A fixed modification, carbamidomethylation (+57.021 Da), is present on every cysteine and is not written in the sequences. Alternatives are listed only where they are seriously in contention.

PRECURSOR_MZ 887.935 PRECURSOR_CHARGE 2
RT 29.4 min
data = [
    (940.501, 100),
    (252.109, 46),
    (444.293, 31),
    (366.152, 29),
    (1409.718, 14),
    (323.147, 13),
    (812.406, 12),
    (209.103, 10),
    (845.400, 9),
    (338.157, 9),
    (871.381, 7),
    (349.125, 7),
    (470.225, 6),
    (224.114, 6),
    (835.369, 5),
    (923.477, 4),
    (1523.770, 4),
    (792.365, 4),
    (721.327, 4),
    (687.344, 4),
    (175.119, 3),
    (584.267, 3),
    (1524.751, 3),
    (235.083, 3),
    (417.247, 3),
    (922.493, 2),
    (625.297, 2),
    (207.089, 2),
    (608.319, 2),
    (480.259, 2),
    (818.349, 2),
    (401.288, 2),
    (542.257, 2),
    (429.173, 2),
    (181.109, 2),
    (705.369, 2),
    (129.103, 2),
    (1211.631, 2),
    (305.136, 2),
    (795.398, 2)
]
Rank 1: [+43.0058]-AHNPTGVDPRPEQWK
Confidence in the match: 0.90
Mods: carbamylation on the N-terminus
Cleavages seen: 4 of 14
Measured neutral mass: 1773.855 Da
Residues whose order the peaks leave open: A1-H2, P4-D8, P9-R10, P11-K15
Fragment assignments: y5 (687.344) | y7 (940.501) | y12 (1409.718) | y12 2+ (705.369) | y13 (1523.770) | b2 (252.109) | b3 (366.152) | b8 (835.369) | y1-H2O (129.103) | y7-H2O (922.493) | y7-NH3 (923.477) | b3-NH3 (349.125) | b8-NH3 (818.349) | a2 (224.114) | a3 (338.157) | internal-PTGVD (470.225) | internal-PRPE (480.259) | internal-PRPEQ (608.319)

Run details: Organism: Homo sapiens. Experimental condition: clinical group: histologically normal; time: adult; material: monocytes; extract: basic reversed-phase peptide fractionation; method: basic reversed-phase fractionation, LTQ Orbitrap Elite; fraction: 04. The fragments were produced by HCD.